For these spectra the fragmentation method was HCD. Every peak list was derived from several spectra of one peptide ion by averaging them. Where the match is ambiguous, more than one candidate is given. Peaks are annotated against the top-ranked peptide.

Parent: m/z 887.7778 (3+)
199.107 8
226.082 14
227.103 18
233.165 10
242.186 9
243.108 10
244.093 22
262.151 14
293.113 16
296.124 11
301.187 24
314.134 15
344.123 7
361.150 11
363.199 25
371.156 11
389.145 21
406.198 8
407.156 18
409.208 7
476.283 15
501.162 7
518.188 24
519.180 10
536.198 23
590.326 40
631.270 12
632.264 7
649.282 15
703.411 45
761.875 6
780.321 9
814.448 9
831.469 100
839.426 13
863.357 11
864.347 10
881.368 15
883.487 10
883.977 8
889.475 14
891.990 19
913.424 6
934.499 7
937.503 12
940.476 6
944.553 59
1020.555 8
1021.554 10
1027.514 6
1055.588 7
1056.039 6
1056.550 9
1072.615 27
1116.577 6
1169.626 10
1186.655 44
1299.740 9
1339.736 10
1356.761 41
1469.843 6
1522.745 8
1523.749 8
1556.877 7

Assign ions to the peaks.
int(TP): 199.107
b2: 226.082
int(PE): 227.103
int(NQ): 243.108
y2: 262.151
int(YE): 293.113
int(PES-H2O): 296.124
int(PES): 314.134
a3: 361.150
y3: 363.199
b3: 389.145
int(YEI): 406.198
int(NYE): 407.156
y4: 476.283
b4-NH3: 501.162
b4: 518.188
y5: 590.326
b5: 631.270
b5 isotope: 632.264
y6: 703.411
y7-NH3: 814.448
y7: 831.469
y16++: 891.990
y8: 944.553
y9-NH3: 1055.588
y9: 1072.615
y10-NH3: 1169.626
y10: 1186.655
y11: 1299.740
y12-NH3: 1339.736
y12: 1356.761
y13: 1469.843
y14: 1556.877

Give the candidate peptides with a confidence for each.
1) E(-18.01)NYEIM(+15.99)TPESIGLNQIQLNLTSR (near certain, 99%)

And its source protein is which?
2-isopropylmalate synthase (leuA, P09151), residues 309 to 331.

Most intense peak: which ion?
mz=831.469; ion=y7; description=the last 7 residues (QLNLTSR), charge 1+

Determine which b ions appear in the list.
b2, b3, b4 and b5.